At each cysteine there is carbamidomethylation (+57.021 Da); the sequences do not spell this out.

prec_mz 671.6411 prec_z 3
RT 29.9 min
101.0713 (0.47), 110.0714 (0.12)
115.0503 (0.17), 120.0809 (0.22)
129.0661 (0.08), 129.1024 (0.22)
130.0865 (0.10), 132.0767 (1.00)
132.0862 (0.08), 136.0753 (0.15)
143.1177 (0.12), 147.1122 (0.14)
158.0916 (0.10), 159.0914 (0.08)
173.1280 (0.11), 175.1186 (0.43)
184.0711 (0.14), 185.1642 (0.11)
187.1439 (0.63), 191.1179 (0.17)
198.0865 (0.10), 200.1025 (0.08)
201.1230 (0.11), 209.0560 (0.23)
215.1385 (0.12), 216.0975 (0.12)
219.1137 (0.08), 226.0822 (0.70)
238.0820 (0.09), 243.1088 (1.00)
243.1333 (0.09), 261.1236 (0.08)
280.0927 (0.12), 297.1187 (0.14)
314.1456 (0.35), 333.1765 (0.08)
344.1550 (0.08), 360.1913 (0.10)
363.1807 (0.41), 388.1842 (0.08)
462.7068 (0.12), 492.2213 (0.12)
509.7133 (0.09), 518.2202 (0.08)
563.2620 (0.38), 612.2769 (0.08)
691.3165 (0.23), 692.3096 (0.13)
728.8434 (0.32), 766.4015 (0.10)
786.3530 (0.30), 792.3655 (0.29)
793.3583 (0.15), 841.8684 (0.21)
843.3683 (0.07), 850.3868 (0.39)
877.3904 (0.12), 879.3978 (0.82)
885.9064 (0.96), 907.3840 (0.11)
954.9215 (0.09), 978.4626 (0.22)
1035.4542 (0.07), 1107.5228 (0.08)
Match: NQAQDLSQQVSTQAEGMR + a sodium ion in place of a proton (+21.982 Da) (site open) (fairly confident)
Neutral mass: 2011.901 Da
Peak assignments: 175.1186 (y1) | 363.1807 (y3) | 492.2213 (y4) | 563.2620 (y5) | 691.3165 (y6) | 792.3655 (y7) | 879.3978 (y8) | 978.4626 (y9) | 786.3530 (y14++) | 850.3868 (y15++) | 885.9064 (y16++) | 243.1088 (b2) | 314.1456 (b3) | 907.3840 (b8) | 1035.4542 (b9) | 158.0916 (y1-NH3) | 841.8684 (y15-NH3++) | 877.3904 (y16-NH3++) | 226.0822 (b2-NH3) | 297.1187 (b3-NH3) | 173.1280 (int LS-CO) | 198.0865 (int SQ-H2O) | 200.1025 (int QA) | 201.1230 (int LS) | 216.0975 (int SQ) | 344.1550 (int SQQ) | 388.1842 (int STQA) | 101.0713 (imm. Q)

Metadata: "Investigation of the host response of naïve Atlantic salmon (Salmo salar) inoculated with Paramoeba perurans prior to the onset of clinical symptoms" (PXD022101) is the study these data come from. The biological source of the sample is Salmo salar. The sample: material: blood serum. enzyme=trypsin. The fragmentation method was HCD, and the measurements were made on Q Exactive.